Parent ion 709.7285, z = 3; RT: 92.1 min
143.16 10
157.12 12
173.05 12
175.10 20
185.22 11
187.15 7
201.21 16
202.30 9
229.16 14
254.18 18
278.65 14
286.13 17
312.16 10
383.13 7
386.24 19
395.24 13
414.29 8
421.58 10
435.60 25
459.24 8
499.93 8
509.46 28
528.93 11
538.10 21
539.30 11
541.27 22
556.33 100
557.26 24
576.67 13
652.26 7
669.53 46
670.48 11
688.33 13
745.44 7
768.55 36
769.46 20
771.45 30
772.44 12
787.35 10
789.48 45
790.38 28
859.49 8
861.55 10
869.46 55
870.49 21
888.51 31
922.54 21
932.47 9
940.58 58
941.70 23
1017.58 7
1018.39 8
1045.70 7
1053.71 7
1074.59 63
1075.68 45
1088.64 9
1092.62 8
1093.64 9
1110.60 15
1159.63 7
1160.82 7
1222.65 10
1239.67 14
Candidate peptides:
1. RALAEFTVEGLATVIPFHR, probability 0.99
Modified residues: none | Molecular formula: C98H155N27O26 | Error: +0.0 ppm | Explained intensity: 72% | Bonds covered: 14 of 18 | Protein's organism: Mycolicibacterium smegmatis | Neutral mass: 2126.164 Da | Residues the ladder does not order: R1-E5
Identified fragments:
143.16 10 n/a
157.12 12 n/a
173.05 12 n/a
175.10 20 y1
185.22 11 n/a
187.15 7 n/a
201.21 16 n/a
202.30 9 n/a
229.16 14 n/a
254.18 18 n/a
278.65 14 y4^2+
286.13 17 n/a
312.16 10 y2
383.13 7 n/a
386.24 19 n/a
395.24 13 b4-NH3 or b7^2+
414.29 8 n/a
421.58 10 n/a
435.60 25 n/a
459.24 8 y3
499.93 8 n/a
509.46 28 b9^2+
528.93 11 b10-H2O^2+
538.10 21 b10^2+
539.30 11 n/a
541.27 22 b5
556.33 100 y4
557.26 24 y4 M+1
576.67 13 n/a
652.26 7 n/a
669.53 46 y5
670.48 11 y5 M+1
688.33 13 b6
745.44 7 n/a
768.55 36 y6
769.46 20 y6 M+1
771.45 30 b7-H2O
772.44 12 n/a
787.35 10 n/a
789.48 45 b7
790.38 28 b7 M+1
859.49 8 n/a
861.55 10 n/a
869.46 55 y7
870.49 21 n/a
888.51 31 b8
922.54 21 y8-H2O
932.47 9 n/a
940.58 58 y8
941.70 23 y8 M+1
1017.58 7 b9
1018.39 8 n/a
1045.70 7 n/a
1053.71 7 y9
1074.59 63 b10
1075.68 45 b10 M+1
1088.64 9 n/a
1092.62 8 y10-H2O
1093.64 9 y10-NH3
1110.60 15 y10
1159.63 7 a11
1160.82 7 n/a
1222.65 10 y11-NH3
1239.67 14 y11

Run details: Origin (species): Mycolicibacterium smegmatis. Sample details: material: whole cells; medium: Middlebrook 7H9; time: mid-exponential phase (OD600 0.8); genotype: wild type. Protease: trypsin. Instrument for these spectra: Orbitrap Fusion. Fragments were measured at unit resolution, so match them within 0.5 m/z.